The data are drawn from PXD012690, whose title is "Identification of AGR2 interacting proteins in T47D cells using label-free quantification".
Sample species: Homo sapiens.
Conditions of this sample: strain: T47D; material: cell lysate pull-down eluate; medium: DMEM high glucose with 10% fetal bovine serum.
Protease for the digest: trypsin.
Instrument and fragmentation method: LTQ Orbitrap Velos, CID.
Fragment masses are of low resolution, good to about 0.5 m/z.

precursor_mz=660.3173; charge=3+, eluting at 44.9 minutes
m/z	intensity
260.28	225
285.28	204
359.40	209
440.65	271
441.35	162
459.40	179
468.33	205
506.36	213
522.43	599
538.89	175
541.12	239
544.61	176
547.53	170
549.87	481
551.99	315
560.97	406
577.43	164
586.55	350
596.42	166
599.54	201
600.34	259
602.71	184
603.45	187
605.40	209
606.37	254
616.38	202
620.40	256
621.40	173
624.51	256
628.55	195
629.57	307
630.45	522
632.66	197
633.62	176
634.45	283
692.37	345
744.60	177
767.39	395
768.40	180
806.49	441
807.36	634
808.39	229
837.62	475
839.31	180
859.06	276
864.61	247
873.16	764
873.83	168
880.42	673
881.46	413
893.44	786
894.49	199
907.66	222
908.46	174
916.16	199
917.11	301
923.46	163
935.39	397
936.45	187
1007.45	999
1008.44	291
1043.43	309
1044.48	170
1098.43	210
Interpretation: HPVTGQFLYQDSNWASK selected as M+1
Posterior probability: 85%
Lower-ranked matches: nothing close
Modified residues: none
Formula: C90H128N24O27
Calculated monoisotopic mass: 1976.9381 Da
Share of listed intensity explained: 44%
Backbone bonds with an ion: 10 of 16
From protein: Transferrin receptor protein 1 (TFRC, P02786)
Location: 515-531
Taxon: Homo sapiens
Fragment assignments:
260.28	225	?
285.28	204	?
359.40	209	?
440.65	271	b8^2
441.35	162	?
459.40	179	?
468.33	205	y8^2
506.36	213	?
522.43	599	b9^2
538.89	175	?
541.12	239	?
544.61	176	?
547.53	170	?
549.87	481	y9^2
551.99	315	?
560.97	406	?
577.43	164	b10-H2O^2
586.55	350	b10^2
596.42	166	?
599.54	201	?
600.34	259	?
602.71	184	?
603.45	187	?
605.40	209	y5
606.37	254	y10^2
616.38	202	?
620.40	256	b6
621.40	173	?
624.51	256	?
628.55	195	?
629.57	307	?
630.45	522	?
632.66	197	?
633.62	176	?
634.45	283	?
692.37	345	y6
744.60	177	b13^2
767.39	395	b7
768.40	180	b7 iso1
806.49	441	?
807.36	634	y7
808.39	229	y7 iso1
837.62	475	b14^2
839.31	180	?
859.06	276	?
864.61	247	?
873.16	764	b15^2
873.83	168	?
880.42	673	b8
881.46	413	b8 iso1
893.44	786	?
894.49	199	?
907.66	222	?
908.46	174	?
916.16	199	?
917.11	301	?
923.46	163	?
935.39	397	y8
936.45	187	y8 iso1
1007.45	999	?
1008.44	291	?
1043.43	309	b9
1044.48	170	b9 iso1
1098.43	210	y9